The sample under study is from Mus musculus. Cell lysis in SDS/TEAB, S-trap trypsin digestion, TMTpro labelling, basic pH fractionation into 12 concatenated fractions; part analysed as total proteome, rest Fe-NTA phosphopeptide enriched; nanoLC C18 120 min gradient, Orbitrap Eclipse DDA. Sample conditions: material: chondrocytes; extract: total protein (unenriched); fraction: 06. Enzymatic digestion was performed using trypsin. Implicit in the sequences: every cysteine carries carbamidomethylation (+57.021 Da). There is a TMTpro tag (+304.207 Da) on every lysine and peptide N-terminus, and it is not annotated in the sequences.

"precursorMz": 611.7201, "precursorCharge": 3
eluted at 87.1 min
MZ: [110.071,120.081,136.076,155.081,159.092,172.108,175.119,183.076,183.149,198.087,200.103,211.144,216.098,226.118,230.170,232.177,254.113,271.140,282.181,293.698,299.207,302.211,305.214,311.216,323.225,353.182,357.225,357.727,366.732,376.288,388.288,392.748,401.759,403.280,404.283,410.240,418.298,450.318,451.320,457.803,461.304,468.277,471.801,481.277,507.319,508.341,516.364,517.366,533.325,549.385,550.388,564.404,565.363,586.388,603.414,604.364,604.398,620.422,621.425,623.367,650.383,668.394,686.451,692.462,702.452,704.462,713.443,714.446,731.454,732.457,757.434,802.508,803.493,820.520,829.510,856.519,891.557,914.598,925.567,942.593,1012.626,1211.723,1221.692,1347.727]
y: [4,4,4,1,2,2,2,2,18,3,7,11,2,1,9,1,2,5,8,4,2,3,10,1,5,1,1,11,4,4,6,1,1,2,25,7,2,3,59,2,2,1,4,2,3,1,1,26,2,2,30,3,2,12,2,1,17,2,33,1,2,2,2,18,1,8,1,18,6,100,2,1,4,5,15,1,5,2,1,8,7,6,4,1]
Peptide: VLSQPLAQAAVK
Confidence: 0.99
Mass error: +0.2 ppm | Share of listed intensity explained: 77% | Bonds covered: 11 of 11 | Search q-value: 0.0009 | Protein: Dolichyl-diphosphooligosaccharide--protein glycosyltransferase subunit 2 (Rpn2, Q9DBG6) | Location: 295-306 | Measured neutral mass: 1832.138 Da | Specificity: one end was not made by the enzyme
Peak identities:
AQ-CO internal 172.108
PL-CO internal 183.149
SQ-H2O internal 198.087
AQ internal 200.103
PL internal 211.144
SQ internal 216.098
QP internal 226.118
AQA internal 271.140
PLA internal 282.181
cleaved tag 305.214
y3^2 311.216
a1 376.288
b1 404.283
QPLA internal 410.240
y1 451.320
PLAQA internal 481.277
b2 517.366
y2 550.388
b3-H2O 586.388
y3-H2O 603.414
b3 604.398
y3 621.425
y10-NH3^2 650.383
y4 692.462
a4 704.462
b4-H2O 714.446
b4 732.457
y5-NH3 803.493
y5 820.520
b5 829.510
y6 891.557
a6 914.598
b6-NH3 925.567
b6 942.593